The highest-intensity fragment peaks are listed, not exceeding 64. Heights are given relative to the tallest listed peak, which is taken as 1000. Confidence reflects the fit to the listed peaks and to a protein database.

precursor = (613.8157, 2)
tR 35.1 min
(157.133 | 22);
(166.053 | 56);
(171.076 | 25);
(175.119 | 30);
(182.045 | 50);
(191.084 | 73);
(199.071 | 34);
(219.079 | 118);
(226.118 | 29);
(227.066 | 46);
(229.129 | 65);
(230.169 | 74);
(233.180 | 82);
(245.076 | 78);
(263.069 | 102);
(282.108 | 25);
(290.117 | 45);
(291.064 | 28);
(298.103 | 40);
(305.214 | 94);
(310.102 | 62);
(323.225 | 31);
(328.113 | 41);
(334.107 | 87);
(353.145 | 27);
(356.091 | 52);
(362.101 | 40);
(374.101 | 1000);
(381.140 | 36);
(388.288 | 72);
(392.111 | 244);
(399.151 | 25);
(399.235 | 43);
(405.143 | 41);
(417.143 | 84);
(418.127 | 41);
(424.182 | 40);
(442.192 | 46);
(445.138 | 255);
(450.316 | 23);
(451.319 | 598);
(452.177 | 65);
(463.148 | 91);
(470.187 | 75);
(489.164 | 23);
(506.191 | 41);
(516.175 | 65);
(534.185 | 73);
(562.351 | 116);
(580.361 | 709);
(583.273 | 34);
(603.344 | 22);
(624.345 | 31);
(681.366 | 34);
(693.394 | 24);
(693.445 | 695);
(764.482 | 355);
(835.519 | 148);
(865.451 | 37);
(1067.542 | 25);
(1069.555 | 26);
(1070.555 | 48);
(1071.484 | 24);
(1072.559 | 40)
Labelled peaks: 451.32 is y1+ +K[+304.2071], 580.36 is y2+ +E, 693.45 is y3+ +L, 764.48 is y4+ +A, 835.52 is y5+ +A, 245.08 is b2+ +ED, 392.11 is b3+ +M[+15.9949], 463.15 is b4+ +A, 534.19 is b5+ +A, 562.35 is y2-H2O+, 227.07 is b2-H2O+, 328.11 is b3-CH4SO+, 374.10 is b3-H2O+, 399.15 is b4-CH4SO+, 445.14 is b4-H2O+, 470.19 is b5-CH4SO+, 516.18 is b5-H2O+, 583.27 is b6-CH4SO+, 506.19 is a5+, 191.08 is int. M[+15.9949]A-CO, 219.08 is int. M[+15.9949]A, 263.07 is int. DM[+15.9949], 290.12 is int. M[+15.9949]AA, 334.11 is int. DM[+15.9949]A, 405.14 is int. DM[+15.9949]AA, 305.21 is whole tag
Assignment: EDM[+15.9949]AALEK[+304.2071] 99%
Mods: oxidation on M3 and a TMTpro tag on K8
Theoretical neutral mass: 1225.6185 Da
Precursor error: -1.3 ppm
Backbone bonds with an ion: 6 of 7
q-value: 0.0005
Measured neutral mass: 1225.617 Da

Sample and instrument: Sampled organism(s): Homo sapiens. enzyme=trypsin. The peptide ions were fragmented by HCD; the mass spectrometer was Orbitrap Exploris 480.